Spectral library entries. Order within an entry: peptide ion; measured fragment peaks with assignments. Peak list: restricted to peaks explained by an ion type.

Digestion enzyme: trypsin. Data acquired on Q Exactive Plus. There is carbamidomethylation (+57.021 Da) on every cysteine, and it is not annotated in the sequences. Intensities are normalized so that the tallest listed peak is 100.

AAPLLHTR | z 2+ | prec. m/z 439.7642
• 70.066 <8> [imm. P]
• 86.097 <100> [imm. L/I]
• 110.072 <5> [imm. H]
• 115.087 <5> [a2]
• 175.119 <5> [y1]
• 183.150 <3> [PL-CO internal]
• 211.144 <2> [PL internal]
• 359.722 <2> [y6-H2O^2]
• 526.310 <11> [y4]
• 639.395 <3> [y5]
• 736.446 <24> [y6]
Confidence: highly likely, 95%